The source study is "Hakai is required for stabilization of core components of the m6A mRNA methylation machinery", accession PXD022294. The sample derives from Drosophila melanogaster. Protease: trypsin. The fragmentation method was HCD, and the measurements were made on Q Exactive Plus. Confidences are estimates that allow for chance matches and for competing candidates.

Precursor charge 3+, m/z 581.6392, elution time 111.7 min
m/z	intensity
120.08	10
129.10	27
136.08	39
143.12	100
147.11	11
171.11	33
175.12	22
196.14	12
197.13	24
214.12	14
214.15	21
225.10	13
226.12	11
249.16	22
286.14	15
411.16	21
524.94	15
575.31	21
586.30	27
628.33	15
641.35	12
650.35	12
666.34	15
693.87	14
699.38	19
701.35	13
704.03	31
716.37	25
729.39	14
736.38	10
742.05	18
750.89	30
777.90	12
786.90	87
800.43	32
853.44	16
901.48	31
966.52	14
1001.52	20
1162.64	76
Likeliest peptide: AVDASHPVIHSC[+125.0477]IIR
Match confidence: 99%
PTMs: N-ethylmaleimide on C12
Elemental formula: C76H123N23O22S
Mass error: +1.4 ppm
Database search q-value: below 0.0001
Protein: N(Alpha)-acetyltransferase 15/16, isoform A (Naa15-16, Q9VWI2)
Residues: 705-719
Measured neutral mass: 1741.896 Da
Matched peaks: 143.12 a2, 171.11 b2, 175.12 y1, 197.13 int PV, 225.10 int SH, 286.14 b3, 411.16 int DASH, 524.94 y13+++, 641.35 y10-H2O++, 650.35 y10++, 693.87 y11++, 716.37 y5, 729.39 y12++, 777.90 y13-H2O++, 786.90 y13++, 853.44 y6, 966.52 y7, 1162.64 y9